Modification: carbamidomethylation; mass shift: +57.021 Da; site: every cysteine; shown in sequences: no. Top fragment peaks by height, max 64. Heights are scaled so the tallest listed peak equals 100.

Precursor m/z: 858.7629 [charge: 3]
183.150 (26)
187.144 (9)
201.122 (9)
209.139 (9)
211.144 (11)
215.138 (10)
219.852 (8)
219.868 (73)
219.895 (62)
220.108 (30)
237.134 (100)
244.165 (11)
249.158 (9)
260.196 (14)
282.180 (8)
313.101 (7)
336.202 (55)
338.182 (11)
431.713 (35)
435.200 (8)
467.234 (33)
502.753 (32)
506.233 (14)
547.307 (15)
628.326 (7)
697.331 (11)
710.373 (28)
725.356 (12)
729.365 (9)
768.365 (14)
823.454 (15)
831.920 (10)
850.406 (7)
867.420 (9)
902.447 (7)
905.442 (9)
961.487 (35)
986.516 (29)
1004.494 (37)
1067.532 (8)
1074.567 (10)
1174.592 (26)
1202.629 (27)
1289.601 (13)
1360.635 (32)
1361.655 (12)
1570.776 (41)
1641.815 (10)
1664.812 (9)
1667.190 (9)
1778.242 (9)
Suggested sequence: VHVYPEHAAPLADGMYLYTADLK
Assignment confidence: 99%
PTMs: none
Precursor error: +1.7 ppm
Bond coverage: 15 of 22
Precursor neutral mass: 2573.267 Da
Order not shown by the fragments: V1-H2, Y4-E6, P10-L11, T19-D21, L22-K23
Peak labels: 260.196 [y(2)]; 547.307 [y(5)]; 710.373 [y(6)]; 823.454 [y(7)]; 986.516 [y(8)]; 1174.592 [y(10)]; 1289.601 [y(11)]; 1360.635 [y(12)]; 1570.776 [y(14)]; 1641.815 [y(15)]; 237.134 [b(2)]; 336.202 [b(3)]; 725.356 [b(6)]; 431.713 [b(7)++]; 467.234 [b(8)++]; 1004.494 [b(9)]; 502.753 [b(9)++]; 729.365 [b(14)++]; 209.139 [a(2)]; 183.150 [PL-CO internal]; 211.144 [PL internal]; 282.180 [APL internal]; 435.200 [PEHA internal]; 506.233 [PEHAA internal]

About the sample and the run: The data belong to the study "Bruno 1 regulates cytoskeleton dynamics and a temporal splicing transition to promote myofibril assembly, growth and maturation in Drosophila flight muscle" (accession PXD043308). Species: Drosophila melanogaster. Recorded for this sample: material: flight muscle. Cleavage enzyme: trypsin. These are HCD spectra acquired on Q Exactive HF.